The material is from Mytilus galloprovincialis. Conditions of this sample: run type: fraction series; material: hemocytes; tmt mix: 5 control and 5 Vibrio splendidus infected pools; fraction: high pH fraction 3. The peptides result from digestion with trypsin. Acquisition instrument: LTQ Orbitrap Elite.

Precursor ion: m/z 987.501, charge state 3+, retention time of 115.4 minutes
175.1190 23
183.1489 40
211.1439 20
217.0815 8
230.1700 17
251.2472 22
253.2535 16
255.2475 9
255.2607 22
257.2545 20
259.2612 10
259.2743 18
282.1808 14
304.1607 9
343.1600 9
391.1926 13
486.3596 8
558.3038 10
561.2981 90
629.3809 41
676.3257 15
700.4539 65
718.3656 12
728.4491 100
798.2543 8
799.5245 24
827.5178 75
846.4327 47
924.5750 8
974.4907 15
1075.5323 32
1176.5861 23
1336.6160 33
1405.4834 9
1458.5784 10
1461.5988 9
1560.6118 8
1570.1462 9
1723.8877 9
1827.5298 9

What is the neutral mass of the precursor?
A neutral mass of 2959.481 Da follows from (m/z − 1.00728) × 3.

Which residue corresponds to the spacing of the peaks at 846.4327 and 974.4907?
The gap equals 128.0580 and corresponds to glutamine (Q), which has a residue mass of 128.0586.

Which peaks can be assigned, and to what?
175.12	y1+
183.15	int. PL-CO
211.14	int. PL
217.08	int. TD
230.17	tag ion
282.18	int. PLA
304.16	y2+
343.16	int. GLDG
391.19	y3+
561.30	y5+
629.38	b4+
676.33	y6+
700.45	a5+
728.45	b5+
799.52	a6+
827.52	b6+
846.43	y8+
924.58	b7+
974.49	y9+
1075.53	y10+
1176.59	y11+
1336.62	y12+

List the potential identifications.
VDK(tmt)GVVPLAGTDNEC(cam)TTQGLDGLSER (0.99)

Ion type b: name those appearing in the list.
b4, b5, b6 and b7.